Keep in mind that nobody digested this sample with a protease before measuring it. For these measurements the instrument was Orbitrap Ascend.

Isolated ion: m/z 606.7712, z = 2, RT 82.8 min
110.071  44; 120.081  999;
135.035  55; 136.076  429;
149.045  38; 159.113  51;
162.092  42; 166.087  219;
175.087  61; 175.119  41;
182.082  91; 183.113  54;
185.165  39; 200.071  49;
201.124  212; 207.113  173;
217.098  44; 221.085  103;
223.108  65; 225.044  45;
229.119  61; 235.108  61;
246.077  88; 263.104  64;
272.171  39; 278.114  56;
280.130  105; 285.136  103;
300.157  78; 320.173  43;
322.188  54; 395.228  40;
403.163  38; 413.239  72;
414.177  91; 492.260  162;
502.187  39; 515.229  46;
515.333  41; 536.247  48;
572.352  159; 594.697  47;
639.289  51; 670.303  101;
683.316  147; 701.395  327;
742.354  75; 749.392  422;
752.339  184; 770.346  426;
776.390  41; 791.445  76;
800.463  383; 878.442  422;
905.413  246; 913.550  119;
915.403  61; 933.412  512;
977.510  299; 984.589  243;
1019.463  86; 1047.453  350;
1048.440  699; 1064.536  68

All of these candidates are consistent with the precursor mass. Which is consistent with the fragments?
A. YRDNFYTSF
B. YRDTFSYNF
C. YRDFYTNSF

Best fit: B

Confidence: 99%
Annotation:
120.081	imm(F)
136.076	imm(Y)
166.087	y1
263.104	y2-NH3
280.130	y2
320.173	b2
515.229	b8-H2O++
536.247	b4
683.316	b5
742.354	a6
752.339	b6-H2O
770.346	b6
905.413	a7
915.403	b7-H2O
933.412	b7
1019.463	a8
1047.453	b8
Probably mixed in: EVALVEGVQRL (2+, m/z 606.85): b2 229.119, b3 300.157, b4 413.239, y4 515.333, y5 572.352, y6 701.395, y7 800.463, y8 913.550, y9 984.589